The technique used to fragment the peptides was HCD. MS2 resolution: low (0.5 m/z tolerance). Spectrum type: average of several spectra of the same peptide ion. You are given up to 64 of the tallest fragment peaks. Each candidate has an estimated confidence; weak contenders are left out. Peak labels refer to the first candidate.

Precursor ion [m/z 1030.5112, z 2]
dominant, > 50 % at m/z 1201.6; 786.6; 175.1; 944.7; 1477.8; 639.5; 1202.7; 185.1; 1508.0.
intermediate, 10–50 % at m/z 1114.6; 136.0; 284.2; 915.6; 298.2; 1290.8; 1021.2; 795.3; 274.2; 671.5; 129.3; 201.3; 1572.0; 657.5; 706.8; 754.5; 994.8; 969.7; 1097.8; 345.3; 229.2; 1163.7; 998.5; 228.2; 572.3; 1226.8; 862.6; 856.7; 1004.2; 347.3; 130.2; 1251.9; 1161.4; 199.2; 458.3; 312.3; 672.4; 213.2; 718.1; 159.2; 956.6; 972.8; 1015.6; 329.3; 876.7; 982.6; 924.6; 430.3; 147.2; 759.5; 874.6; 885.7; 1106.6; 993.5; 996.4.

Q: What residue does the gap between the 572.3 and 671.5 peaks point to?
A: The gap amounts to 99.2; the matching residue is valine (V) at residue mass 99.1.

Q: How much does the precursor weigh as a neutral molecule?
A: The expression (m/z − 1.00728) × 2 evaluates to 2059.008 Da.

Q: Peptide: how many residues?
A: 18 residues in total.

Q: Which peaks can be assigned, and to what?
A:
175.1 y1
345.3 y3
458.3 y4
572.3 y5
671.5 y6
786.6 y7
915.6 y8
1161.4 y10
1290.8 y11
1572.0 y14
274.2 b2
657.5 b6
639.5 b6-H2O

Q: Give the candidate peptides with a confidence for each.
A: LC[Carbamidomethyl]QSPALEM[Oxidation]VEDVNIGLR
Confidence: 99%

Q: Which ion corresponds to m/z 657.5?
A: The identity of the m/z 657.5 peak is b6: the first 6 residues (LCQSPA), charge 1+.